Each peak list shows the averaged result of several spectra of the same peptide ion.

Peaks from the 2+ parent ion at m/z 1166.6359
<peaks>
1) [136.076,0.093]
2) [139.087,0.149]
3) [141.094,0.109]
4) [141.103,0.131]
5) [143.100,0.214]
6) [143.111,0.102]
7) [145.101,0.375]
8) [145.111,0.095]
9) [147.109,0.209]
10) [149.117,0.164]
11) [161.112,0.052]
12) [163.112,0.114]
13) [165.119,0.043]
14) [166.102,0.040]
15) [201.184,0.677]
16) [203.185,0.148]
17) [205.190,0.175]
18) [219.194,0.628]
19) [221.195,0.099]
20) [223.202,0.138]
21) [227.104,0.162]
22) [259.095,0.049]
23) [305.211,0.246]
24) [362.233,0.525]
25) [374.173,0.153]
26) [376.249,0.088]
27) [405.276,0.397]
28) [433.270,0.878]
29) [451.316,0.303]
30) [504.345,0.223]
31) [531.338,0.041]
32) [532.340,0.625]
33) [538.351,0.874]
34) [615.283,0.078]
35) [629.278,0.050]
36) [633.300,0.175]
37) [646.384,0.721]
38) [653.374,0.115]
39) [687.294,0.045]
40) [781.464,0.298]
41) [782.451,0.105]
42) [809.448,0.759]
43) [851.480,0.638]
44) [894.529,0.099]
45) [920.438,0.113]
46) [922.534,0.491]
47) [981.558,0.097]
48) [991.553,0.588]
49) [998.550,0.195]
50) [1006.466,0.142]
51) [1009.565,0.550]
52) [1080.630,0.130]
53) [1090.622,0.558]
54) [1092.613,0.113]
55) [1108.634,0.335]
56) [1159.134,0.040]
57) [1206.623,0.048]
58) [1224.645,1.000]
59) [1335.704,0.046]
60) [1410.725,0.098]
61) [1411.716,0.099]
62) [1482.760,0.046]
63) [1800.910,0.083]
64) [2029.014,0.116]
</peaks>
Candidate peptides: {"(+304.21)-GAVNYLSVPEFPTDSK(+304.21)": "near certain"}
Modified residues: an iTRAQ 8-plex tag on the N-terminus and an iTRAQ 8-plex tag on K16; Molecular formula: C92[13C]14H166N24[15N]2O32; Source protein: Hydrogenase-2 large chain (hybC, P0ACE0); Position in protein: 278-293; Order not shown by the fragments: P9-E10, P12-T13
Fragment assignments:
mz,ion
136.076,immonium Y
227.104,internal-PE
305.211,tag ion
362.233,b1
374.173,internal-PEF
405.276,a2
433.270,b2
451.316,y1
504.345,a3
532.340,b3
538.351,y2
646.384,b4
653.374,y3
687.294,internal-PEFPTD
781.464,a5
809.448,b5
851.480,y5
894.529,a6
922.534,b6
981.558,a7
991.553,b7-H2O
998.550,y6
1009.565,b7
1080.630,a8
1090.622,b8-H2O
1108.634,b8
1206.623,y8-H2O
1224.645,y8

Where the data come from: Sample source (organism): Escherichia coli. Fragment ions were generated by HCD.